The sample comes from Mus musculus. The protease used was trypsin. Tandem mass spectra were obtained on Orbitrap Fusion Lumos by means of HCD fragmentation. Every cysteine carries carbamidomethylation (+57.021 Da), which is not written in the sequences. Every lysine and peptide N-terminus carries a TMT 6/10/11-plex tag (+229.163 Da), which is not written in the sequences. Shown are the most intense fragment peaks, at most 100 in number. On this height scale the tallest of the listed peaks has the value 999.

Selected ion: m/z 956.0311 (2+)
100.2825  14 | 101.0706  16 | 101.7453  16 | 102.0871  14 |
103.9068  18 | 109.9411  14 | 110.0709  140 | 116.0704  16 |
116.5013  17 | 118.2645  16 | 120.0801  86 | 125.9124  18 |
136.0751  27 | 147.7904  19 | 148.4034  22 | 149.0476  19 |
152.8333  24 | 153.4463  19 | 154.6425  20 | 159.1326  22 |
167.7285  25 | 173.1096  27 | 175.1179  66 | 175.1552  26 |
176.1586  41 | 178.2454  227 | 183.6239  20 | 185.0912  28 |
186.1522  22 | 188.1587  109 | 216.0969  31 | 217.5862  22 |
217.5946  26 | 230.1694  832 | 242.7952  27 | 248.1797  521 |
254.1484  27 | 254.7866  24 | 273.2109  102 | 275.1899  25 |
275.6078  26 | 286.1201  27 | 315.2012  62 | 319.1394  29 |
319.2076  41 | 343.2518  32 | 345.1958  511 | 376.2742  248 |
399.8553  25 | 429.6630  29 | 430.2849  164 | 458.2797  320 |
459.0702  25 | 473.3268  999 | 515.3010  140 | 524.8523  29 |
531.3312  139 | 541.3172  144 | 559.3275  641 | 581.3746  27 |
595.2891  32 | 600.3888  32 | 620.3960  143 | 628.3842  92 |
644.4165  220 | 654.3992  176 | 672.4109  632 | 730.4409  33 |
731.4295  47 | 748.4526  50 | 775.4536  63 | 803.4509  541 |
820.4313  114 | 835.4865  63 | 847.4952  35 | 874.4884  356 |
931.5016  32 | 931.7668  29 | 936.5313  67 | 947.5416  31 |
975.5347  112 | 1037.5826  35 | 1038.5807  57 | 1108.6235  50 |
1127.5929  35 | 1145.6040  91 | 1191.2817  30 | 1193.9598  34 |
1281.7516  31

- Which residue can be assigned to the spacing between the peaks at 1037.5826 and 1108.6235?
  With a residue mass of 71.0371, alanine (A) matches the gap of 71.0409.

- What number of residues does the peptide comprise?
  13 residues in total.

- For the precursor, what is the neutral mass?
  1910.048 Da = 2 × (m/z − 1.00728).

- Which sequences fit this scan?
  N(+0.98)LTLMATTSQFPK 99%

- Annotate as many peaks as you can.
  y(1) +K (376.2742), y(2) +P (473.3268), y(3) +F (620.3960), y(4) +Q (748.4526), y(5) +S (835.4865), y(6) +T (936.5313), y(7) +T (1037.5826), y(8) +A (1108.6235), b(1) +N(+0.98) (345.1958), b(2) +L (458.2797), b(3) +T (559.3275), b(4) +L (672.4109), b(5) +M (803.4509), b(6) +A (874.4884), b(7) +T (975.5347), y(4)-H2O (730.4409), y(4)-NH3 (731.4295), b(3)-H2O (541.3172), b(4)-H2O (654.3992), b(9)-H2O (1145.6040), a(2) (430.2849), a(3) (531.3312), a(4) (644.4165), a(5) (775.4536), a(7) (947.5416), int(SQ) (216.0969), immonium Q (101.0706), immonium F (120.0801), intact tag (230.1694)

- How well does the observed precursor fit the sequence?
  The mass error is -5.9 ppm, as the calculated m/z is 956.0367.

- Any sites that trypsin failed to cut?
  It has none.

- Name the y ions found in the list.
  y1, y2, y3, y4, y5, y6, y7 and y8.

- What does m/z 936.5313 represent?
  That peak, m/z 936.5313, is y(6): the last 6 residues (TSQFPK), charge 1+.